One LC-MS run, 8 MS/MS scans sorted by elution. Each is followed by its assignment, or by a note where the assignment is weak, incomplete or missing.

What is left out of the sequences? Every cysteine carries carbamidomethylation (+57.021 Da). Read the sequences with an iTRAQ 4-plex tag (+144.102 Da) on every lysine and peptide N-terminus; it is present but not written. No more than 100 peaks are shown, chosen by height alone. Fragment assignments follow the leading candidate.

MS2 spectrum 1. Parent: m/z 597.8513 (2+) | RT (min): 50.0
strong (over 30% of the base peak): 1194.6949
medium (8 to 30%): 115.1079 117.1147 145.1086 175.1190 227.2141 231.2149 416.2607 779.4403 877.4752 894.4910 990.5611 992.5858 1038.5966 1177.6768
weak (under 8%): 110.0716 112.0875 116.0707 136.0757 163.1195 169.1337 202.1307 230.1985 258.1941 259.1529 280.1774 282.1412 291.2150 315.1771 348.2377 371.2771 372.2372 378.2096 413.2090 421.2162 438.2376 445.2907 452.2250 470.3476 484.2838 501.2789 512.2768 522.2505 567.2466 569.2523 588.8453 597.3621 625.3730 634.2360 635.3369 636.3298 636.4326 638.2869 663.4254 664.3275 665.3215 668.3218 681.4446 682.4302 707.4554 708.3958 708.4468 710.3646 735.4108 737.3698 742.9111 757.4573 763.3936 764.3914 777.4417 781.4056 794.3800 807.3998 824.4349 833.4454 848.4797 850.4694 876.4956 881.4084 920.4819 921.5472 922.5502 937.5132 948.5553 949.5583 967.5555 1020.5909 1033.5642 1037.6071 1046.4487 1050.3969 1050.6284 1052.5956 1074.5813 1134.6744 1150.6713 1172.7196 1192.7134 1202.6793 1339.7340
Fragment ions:
- 175.12: y1 +R
- 416.26: y4 +VAA
- 824.43: y8
- 937.51: y9 +L
- 258.19: b1 +I
- 371.28: b2 +L
- 470.35: b3 +V
- 779.44: b6 +ATD[Cation:Na]
- 1020.59: b9 +VAA
- 807.40: y8-NH3
- 920.48: y9-NH3
- 230.20: a1
- 992.59: a9
- 588.85: prec-H2O(2+)
- 1194.69: prec
- 112.09: immonium R-NH3
- 145.11: intact tag
- 115.11: tag reporter
- 117.11: tag reporter
Candidates:
1. ILVATDVAAR + a sodium ion in place of a proton (+21.982 Da) (site open) (confidence 0.40)

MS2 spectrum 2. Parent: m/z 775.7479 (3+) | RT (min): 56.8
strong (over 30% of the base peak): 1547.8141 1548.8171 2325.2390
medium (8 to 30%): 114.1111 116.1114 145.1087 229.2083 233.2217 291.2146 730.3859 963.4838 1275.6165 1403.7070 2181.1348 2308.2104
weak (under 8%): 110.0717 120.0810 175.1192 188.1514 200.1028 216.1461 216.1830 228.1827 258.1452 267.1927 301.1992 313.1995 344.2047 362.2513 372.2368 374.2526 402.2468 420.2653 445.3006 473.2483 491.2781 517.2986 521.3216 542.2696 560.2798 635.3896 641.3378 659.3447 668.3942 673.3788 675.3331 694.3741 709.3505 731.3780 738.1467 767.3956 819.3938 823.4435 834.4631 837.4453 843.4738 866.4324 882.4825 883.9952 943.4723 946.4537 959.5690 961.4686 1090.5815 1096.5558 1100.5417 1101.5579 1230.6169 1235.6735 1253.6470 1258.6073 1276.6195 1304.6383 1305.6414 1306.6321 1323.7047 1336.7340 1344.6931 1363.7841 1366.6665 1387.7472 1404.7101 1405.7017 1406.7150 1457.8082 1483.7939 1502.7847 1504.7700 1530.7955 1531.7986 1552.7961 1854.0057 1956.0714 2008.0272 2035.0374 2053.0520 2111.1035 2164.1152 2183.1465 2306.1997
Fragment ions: nothing assigned
Candidates: unknown

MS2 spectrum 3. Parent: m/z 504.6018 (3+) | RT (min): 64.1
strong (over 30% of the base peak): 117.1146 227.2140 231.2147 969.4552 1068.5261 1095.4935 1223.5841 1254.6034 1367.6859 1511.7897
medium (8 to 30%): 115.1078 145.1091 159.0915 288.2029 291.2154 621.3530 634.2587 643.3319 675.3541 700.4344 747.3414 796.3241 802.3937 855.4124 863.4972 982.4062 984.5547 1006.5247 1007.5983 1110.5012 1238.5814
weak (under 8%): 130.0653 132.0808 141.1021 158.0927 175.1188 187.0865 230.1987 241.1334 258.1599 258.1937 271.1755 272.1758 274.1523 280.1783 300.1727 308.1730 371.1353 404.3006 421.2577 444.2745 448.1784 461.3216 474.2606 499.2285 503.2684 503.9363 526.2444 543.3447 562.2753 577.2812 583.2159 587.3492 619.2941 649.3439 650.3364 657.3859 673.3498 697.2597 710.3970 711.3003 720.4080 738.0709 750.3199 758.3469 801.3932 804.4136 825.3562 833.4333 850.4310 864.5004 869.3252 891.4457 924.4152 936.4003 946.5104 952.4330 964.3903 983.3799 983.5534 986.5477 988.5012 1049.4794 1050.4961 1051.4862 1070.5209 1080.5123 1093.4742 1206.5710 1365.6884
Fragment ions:
- 291.22: y1 +K
- 404.30: y2 +L
- 461.32: y3 +G
- 621.35: y4 +C
- 855.41: y6 +PD[Cation:Na]
- 969.46: y7 +N
- 1068.53: y8 +V
- 1254.60: y9 +W
- 258.19: b1 +L
- 444.27: b2 +W
- 543.34: b3 +V
- 657.39: b4 +N
- 891.45: b6 +PD[Cation:Na]
- 1051.49: b7 +C
- 952.43: y7-NH3
- 619.29: y9-NH3(2+)
- 230.20: a1
- 1511.79: prec
- 448.18: internal VNPD[Cation:Na]
- 159.09: immonium W
- 145.11: intact tag
- 115.11: tag reporter
- 117.11: tag reporter
Candidates:
1. LWVNPDCGLK with a sodium ion in place of a proton (+21.982 Da); the site is not settled (confidence 0.90)

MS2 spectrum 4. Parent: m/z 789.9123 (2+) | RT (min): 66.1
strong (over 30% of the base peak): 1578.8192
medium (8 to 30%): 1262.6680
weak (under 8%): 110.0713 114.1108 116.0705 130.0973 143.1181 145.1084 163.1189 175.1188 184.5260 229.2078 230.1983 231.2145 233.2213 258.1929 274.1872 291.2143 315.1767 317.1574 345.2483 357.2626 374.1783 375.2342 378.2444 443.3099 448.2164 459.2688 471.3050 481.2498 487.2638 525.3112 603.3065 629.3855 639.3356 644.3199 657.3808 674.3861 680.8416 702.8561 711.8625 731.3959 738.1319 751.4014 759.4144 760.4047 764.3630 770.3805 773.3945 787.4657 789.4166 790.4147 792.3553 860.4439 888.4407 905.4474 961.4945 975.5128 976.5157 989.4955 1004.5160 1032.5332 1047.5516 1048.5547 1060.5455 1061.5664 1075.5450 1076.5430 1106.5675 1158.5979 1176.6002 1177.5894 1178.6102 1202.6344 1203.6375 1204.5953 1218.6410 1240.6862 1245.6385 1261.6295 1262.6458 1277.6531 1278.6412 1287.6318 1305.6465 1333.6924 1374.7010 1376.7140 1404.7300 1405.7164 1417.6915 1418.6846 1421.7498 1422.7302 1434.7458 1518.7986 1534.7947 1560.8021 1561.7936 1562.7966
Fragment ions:
- 175.12: y1 +R
- 274.19: y2 +V
- 375.23: y3 +T
- 674.39: y6 +VAE
- 787.47: y7 +I
- 1262.67: y12
- 317.16: b2 +GD
- 374.18: b3 +G
- 487.26: b4 +I
- 792.36: b7 +GPE[Cation:Na]
- 905.45: b8 +I
- 1004.52: b9 +V
- 1075.55: b10 +A
- 1204.60: b11 +E
- 1305.65: b12 +T
- 1245.64: y12-NH3
- 680.84: y13-NH3(2+)
- 1287.63: b12-H2O
- 459.27: a4
- 764.36: a7
- 976.52: a9
- 1047.55: a10
- 1176.60: a11
- 1578.82: prec
- 145.11: intact tag
- 114.11: tag reporter
- 1048.55: a10 M+1
- 1076.54: b10 M+1
Candidates:
1. GDGIGPEIVAETVR and a sodium ion in place of a proton (+21.982 Da), position not fixed by the fragments (confidence 0.90)

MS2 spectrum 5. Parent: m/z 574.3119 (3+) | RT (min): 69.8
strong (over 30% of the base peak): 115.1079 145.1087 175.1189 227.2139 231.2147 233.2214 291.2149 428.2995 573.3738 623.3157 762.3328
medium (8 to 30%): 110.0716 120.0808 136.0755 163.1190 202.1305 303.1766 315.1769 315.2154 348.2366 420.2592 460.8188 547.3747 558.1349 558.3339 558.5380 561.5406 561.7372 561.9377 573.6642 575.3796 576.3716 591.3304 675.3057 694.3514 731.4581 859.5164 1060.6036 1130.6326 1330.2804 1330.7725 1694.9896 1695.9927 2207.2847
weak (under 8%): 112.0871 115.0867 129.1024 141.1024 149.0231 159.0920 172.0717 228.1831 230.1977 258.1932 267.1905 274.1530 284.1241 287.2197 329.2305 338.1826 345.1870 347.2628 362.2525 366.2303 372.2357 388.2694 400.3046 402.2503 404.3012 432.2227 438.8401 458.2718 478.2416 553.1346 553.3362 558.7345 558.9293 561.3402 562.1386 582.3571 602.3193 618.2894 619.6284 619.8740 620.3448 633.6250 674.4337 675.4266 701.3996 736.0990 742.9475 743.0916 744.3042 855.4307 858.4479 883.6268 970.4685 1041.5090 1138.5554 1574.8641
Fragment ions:
- 175.12: y1 +R
- 303.18: y3 +GA
- 432.22: y4 +E
- 618.29: y6 +GE
- 675.31: y7 +G
- 762.33: y8 +S
- 202.13: b1 +G
- 315.22: b2 +I
- 428.30: b3 +L
- 674.43: b5 +FV
- 731.46: b6 +G
- 859.52: b8 +AG
- 694.35: y15-H2O(2+)
- 287.22: a2
- 400.30: a3
- 112.09: immonium R-NH3
- 120.08: immonium F
- 145.11: intact tag
- 115.11: tag reporter
Candidates:
1. GILFVGAGVSGGEEGAR isolated at M+1 (confidence 0.99)
Modifications: only the fixed ones | Chemical formula: C72[13C]3H122N21[15N]O24 | Calculated mass: 1718.9073 Da | Bonds covered: 12 of 16

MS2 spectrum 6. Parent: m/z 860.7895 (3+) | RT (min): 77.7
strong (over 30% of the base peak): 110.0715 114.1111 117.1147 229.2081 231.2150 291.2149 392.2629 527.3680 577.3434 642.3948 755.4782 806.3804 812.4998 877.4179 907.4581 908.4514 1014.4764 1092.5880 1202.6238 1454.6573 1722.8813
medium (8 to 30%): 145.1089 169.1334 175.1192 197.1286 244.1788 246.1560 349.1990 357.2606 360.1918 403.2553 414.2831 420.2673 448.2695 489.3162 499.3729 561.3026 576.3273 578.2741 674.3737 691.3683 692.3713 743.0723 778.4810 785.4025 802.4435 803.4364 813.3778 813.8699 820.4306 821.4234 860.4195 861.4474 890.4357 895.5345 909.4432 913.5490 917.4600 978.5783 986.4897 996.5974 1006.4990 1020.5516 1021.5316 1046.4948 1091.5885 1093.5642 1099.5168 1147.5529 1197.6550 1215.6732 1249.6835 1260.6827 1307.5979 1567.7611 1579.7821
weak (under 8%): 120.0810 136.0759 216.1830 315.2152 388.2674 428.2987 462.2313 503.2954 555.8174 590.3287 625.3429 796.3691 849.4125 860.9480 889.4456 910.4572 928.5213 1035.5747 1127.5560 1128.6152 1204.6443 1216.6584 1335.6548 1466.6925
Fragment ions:
- 291.21: y1 +K
- 392.26: y2 +T
- 577.34: y4 +GQ
- 820.43: y6 +EN
- 907.46: y7 +S
- 1020.55: y8 +I
- 1091.59: y9 +A
- 244.18: b1 +V
- 357.26: b2 +I
- 414.28: b3 +G
- 527.37: b4 +I
- 642.39: b5 +D
- 755.48: b6 +L
- 812.50: b7 +G
- 913.55: b8 +T
- 1215.67: b11 +TNS
- 503.30: y3-NH3
- 889.45: y7-H2O
- 890.44: y7-NH3
- 895.53: b8-H2O
- 1197.66: b11-H2O
- 216.18: a1
- 499.37: a4
- 145.11: intact tag
- 114.11: tag reporter
- 117.11: tag reporter
- 1092.59: y9 M+1
Candidates:
1. VIGIDLGTTNSCLAISENGQTK isolated at M+1 (confidence 0.85)
Modifications: only the fixed ones | Chemical formula: C103[13C]6H187N29[15N]2O38S | Calculated mass: 2578.3516 Da | Bonds covered: 16 of 21

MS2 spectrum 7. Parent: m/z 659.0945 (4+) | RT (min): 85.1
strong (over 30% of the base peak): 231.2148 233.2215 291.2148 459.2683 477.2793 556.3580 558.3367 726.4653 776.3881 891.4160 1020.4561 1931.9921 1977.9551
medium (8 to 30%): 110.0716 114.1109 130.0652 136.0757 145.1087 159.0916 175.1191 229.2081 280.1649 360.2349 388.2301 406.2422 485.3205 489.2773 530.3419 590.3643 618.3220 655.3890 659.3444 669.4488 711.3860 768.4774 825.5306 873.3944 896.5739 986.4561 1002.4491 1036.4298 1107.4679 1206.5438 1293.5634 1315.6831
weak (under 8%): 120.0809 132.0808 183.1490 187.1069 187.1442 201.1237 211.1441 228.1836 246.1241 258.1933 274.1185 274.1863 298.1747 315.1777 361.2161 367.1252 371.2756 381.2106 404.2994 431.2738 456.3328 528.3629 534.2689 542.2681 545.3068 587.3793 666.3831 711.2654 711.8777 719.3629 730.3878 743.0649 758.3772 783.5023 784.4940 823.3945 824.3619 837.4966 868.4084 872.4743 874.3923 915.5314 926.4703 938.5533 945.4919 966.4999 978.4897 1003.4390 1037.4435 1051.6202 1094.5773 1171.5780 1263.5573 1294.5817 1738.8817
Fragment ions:
- 175.12: y1 +R
- 274.19: y2 +V
- 361.22: y3 +S
- 489.28: y4 +Q
- 618.32: y5 +E
- 719.36: y6 +T
- 776.39: y7 +G
- 891.42: y8 +N[Deamidated]
- 1020.46: y9 +E
- 1206.54: y10 +W
- 1293.56: y11 +S
- 388.23: b3 +SGV
- 459.27: b4 +A
- 558.34: b5 +V
- 655.39: b6 +P
- 768.48: b7 +L
- 758.38: y7-H2O
- 873.39: y8-H2O
- 1002.45: y9-H2O
- 1003.44: y9-NH3
- 837.50: b8-H2O
- 938.55: b9-H2O
- 1051.62: b10-H2O
- 360.23: a3
- 431.27: a4
- 530.34: a5
- 280.16: internal PLS-H2O
- 298.17: internal PLS
- 159.09: immonium W
- 145.11: intact tag
- 114.11: tag reporter
- 874.39: y8-H2O M+1
Candidates:
1. SGVAVPLSTIATVSWEN[Deamidated]GTEQSVR (confidence 0.99)
Modifications: deamidation on N17 | Chemical formula: C111[13C]3H185N30[15N]O40 | Calculated mass: 2632.3466 Da | Bonds covered: 16 of 23

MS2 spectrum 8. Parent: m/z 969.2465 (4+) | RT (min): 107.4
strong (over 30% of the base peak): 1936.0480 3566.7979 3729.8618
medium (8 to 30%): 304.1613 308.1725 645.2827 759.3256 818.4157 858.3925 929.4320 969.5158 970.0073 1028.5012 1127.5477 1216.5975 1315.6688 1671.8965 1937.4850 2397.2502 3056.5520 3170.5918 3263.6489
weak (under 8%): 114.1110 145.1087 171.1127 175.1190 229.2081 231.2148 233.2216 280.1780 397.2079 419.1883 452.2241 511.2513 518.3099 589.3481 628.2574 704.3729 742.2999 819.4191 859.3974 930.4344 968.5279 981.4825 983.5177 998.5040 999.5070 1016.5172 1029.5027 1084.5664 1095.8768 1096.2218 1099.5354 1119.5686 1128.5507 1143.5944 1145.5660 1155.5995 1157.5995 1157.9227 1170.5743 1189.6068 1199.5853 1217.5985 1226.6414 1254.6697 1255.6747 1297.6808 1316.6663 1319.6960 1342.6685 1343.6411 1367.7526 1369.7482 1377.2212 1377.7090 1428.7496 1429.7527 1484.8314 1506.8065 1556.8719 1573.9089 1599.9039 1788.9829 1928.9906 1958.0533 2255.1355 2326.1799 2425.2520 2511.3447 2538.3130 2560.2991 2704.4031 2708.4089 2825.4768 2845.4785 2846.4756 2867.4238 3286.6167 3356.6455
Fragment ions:
- 175.12: y1 +R
- 304.16: y2 +E
- 419.19: y3 +D
- 645.28: y5 +PE
- 759.33: y6 +N
- 858.39: y7 +V
- 929.43: y8 +A
- 1028.50: y9 +V
- 1099.54: y10 +A
- 1170.57: y11 +A
- 3056.55: y29
- 3170.59: y30 +N
- 1095.88: y31(3+) +D
- 3356.65: y32 +A
- 3566.80: y34 +PL
- 1189.61: y34(3+)
- 308.17: b1 +Y
- 518.31: b3 +PL
- 589.35: b4 +A
- 704.37: b5 +D
- 818.42: b6 +N
- 1016.52: b8 +PT
- 1145.57: b9 +E
- 1216.60: b10 +A
- 1315.67: b11 +V
- 1428.75: b12 +I
- 1255.67: b22(2+)
- 2704.40: b24 +GD[Cation:Na]
- 628.26: y5-NH3
- 742.30: y6-NH3
- 998.50: b8-H2O
- 1127.55: b9-H2O
- 280.18: a1
- 1937.49: prec(2+)
- 171.11: internal AV
- 397.21: internal PLAD
- 511.25: internal PLADN
- 145.11: intact tag
- 114.11: tag reporter
- 819.42: b6 M+1
- 859.40: y7 M+1
- 930.43: y8 M+1
- 999.51: b8-H2O M+1
- 1029.50: y9 M+1
- 1128.55: b9-H2O M+1
- 1217.60: b10 M+1
- 1316.67: b11 M+1
- 1429.75: b12 M+1
Candidates:
1. YPLADNPTEAVIVATTRPETLLGDAAVAVNPEDER + a sodium ion in place of a proton (+21.982 Da) (site open) (confidence 0.90)

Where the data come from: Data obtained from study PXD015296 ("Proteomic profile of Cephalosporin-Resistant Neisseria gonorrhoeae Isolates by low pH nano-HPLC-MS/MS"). Species sampled: Neisseria gonorrhoeae. The study compares the whole-cell proteomes of three extended-spectrum cephalosporin-resistant Neisseria gonorrhoeae clinical isolates with the susceptible reference strain ATCC 49226 to explore resistance mechanisms. All four strains were labelled with iTRAQ 4plex, mixed, and fractionated by high-pH reversed-phase chromatography before low-pH nano-LC-MS/MS. Sample details: material: cells; medium: GC agar; time: 20 h growth; extract: whole-cell lysate, tryptic peptides; itraq channels: reference strain ATCC 49226 (114) and three cephalosporin-resistant clinical isolates (115, 116, 117). The digestion used trypsin. Acquisition instrument: Q Exactive.